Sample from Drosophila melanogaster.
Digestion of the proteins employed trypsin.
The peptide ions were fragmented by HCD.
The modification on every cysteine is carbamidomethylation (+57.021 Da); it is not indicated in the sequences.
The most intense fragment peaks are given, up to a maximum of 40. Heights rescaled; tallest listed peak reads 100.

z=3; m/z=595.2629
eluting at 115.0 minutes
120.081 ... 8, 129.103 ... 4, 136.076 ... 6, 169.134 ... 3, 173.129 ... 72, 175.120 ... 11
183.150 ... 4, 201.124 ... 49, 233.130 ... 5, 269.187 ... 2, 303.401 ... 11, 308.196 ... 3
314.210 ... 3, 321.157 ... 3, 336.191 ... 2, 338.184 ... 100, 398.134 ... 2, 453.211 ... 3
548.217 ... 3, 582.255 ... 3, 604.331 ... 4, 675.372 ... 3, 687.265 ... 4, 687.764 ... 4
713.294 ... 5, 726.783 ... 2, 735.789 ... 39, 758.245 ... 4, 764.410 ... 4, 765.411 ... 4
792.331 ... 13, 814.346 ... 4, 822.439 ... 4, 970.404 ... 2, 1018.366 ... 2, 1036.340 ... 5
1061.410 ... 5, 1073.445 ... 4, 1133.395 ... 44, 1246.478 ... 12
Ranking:
1. SLLPYDQMTMEDYR, carrying a sodium ion in place of a proton (+21.982 Da) at an undetermined site: probable
Species: Drosophila melanogaster
Measured neutral mass: 1782.767 Da
Explained peaks: 136.076 imm. Y, 173.129 a2, 175.120 y1, 201.124 b2, 314.210 b3, 321.157 y2-NH3, 338.184 y2, 398.134 internal PYD(na), 453.211 y3, 582.255 y4, 687.265 y10^2, 687.764 y10^2+i, 713.294 y5, 726.783 y11-H2O^2, 735.789 y11^2, 792.331 y12^2, 814.346 y6, 1073.445 y8